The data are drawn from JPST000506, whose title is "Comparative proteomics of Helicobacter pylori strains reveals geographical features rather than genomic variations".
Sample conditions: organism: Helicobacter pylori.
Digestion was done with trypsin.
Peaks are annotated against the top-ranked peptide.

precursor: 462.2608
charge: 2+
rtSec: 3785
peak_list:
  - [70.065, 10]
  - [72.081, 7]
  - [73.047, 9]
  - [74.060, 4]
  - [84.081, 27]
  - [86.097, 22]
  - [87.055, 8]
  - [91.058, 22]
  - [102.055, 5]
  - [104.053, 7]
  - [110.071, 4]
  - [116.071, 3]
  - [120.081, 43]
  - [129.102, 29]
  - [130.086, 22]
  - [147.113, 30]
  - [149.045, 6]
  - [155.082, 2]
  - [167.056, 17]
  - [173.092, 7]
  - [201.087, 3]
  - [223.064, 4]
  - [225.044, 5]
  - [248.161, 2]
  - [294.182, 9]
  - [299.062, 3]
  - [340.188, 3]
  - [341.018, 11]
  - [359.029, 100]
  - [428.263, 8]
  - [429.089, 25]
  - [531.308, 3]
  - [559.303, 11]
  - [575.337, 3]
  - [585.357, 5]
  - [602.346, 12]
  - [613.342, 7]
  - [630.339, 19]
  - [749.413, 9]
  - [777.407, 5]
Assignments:
- y1 +K, 147.113
- y2 +F, 294.182
- b4, 428.263
- b5 +M, 559.303
- b6 +A, 630.339
- b7 +F, 777.407
- y1-H2O, 129.102
- y1-NH3, 130.086
- a5, 531.308
- a6, 602.346
- a7, 749.413
- K-NH3 immonium, 84.081
- L/I immonium, 86.097
- M immonium, 104.053
- F immonium, 120.081
Call: RASIMAFK
ID confidence: 0.95
Next best: none
Modifications: none
Formula: C41H70N12O10S
Calculated mass: 922.5059 Da
Error: +1.3 ppm
Share of listed intensity explained: 49%
Order taken from the database: R1-I4